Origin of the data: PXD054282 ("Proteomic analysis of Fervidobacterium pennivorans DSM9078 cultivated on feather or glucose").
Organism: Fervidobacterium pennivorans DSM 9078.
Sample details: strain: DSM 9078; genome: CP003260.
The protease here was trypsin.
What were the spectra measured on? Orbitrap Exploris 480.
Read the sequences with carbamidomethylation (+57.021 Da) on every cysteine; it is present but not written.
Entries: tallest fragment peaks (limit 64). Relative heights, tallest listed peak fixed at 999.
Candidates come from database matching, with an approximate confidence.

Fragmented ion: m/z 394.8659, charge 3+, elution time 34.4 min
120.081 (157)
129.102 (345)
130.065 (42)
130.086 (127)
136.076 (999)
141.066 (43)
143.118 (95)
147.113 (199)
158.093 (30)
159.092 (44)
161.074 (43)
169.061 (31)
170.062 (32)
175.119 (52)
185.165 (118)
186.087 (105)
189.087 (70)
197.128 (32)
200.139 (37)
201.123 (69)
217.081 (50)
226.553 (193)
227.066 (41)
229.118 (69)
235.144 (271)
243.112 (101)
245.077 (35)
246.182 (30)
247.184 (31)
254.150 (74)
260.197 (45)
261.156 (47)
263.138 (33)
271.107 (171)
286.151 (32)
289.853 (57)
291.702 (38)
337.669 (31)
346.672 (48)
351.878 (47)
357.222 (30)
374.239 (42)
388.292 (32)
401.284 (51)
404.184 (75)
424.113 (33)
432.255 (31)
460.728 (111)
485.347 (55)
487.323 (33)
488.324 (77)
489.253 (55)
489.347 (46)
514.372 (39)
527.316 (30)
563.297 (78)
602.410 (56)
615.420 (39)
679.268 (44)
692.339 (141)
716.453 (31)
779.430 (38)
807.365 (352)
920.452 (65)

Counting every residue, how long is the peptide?
9 residues in total.

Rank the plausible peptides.
1) YVLDEMREK (99%)

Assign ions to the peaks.
147.11 -> y1 | 432.26 -> y3 | 563.30 -> y4 | 692.34 -> y5 | 346.67 -> y5++ | 807.37 -> y6 | 404.18 -> y6++ | 920.45 -> y7 | 460.73 -> y7++ | 263.14 -> b2 | 129.10 -> y1-H2O | 130.09 -> y1-NH3 | 337.67 -> y5-H2O++ | 235.14 -> a2 | 201.12 -> int(LD-CO) | 217.08 -> int(DE-CO) | 227.07 -> int(DE-H2O) | 229.12 -> int(LD) | 245.08 -> int(DE) | 286.15 -> int(RE) | 136.08 -> imm(Y)

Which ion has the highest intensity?
Peak m/z 136.076 -> imm(Y): the immonium ion of tyrosine.

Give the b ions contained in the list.
b2.